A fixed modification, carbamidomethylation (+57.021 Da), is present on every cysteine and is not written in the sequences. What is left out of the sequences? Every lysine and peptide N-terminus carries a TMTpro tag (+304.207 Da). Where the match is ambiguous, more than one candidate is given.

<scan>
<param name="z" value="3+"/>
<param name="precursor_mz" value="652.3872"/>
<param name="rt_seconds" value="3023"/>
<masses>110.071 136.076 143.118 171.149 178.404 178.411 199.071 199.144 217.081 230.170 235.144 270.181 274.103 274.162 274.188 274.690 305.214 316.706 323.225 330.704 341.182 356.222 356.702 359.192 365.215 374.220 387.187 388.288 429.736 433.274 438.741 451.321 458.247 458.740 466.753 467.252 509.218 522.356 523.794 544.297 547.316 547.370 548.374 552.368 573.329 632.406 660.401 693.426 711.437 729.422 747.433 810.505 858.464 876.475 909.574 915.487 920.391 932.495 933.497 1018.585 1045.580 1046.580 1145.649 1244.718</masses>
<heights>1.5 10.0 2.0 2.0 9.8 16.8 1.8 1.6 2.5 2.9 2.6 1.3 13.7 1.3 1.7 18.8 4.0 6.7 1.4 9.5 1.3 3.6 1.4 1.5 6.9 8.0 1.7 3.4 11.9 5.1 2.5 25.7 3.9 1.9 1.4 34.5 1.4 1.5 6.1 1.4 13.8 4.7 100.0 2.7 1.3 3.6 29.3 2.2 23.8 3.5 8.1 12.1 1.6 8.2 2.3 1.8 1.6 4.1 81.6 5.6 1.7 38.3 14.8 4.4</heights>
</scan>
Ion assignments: immonium Y = 136.076, internal VV-CO = 171.149, internal SE-H2O = 199.071, internal VV = 199.144, internal SE = 217.081, internal GLV = 270.181, internal SEG = 274.103, y2++ = 274.690, tag ion = 305.214, y3++ = 356.222, internal ISEG = 387.187, b1+ = 433.274, y1+ = 451.321, b2+ = 547.316, y2+ = 548.374, a3+ = 632.406, b3+ = 660.401, y3-H2O+ = 693.426, y3+ = 711.437, b4-H2O+ = 729.422, b4+ = 747.433, y4+ = 810.505, b5-H2O+ = 858.464, b5+ = 876.475, y5+ = 909.574, b6-H2O+ = 915.487, b6+ = 933.497, a7+ = 1018.585, b7+ = 1046.580, b8+ = 1145.649, b9+ = 1244.718
ID: QNISEGLVVYPK
Confidence: 0.99
Mods: only the fixed ones
Formula: C77[13C]14H149N17[15N]4O25
Calculated mass: 1954.1385 Da
Precursor mass error: +0.7 ppm
Backbone bonds with an ion: 11 of 11
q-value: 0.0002
Species: Homo sapiens
Precursor neutral mass: 1954.140 Da
Termini: one end was not made by the enzyme
Order not shown by the fragments: none

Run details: Source species: Homo sapiens. Experimental condition: strain: HCT116; material: cell lysate; extract: soluble fraction after 48-58 °C heat gradient; multiplexed treatments: water control, O-acetyl-ADP-ribose, ADP-ribose, nicotinamide, NAD, AMP (1 mM each). Peptides were generated by digestion with trypsin. Recorded with HCD fragmentation (instrument: Orbitrap Fusion Lumos).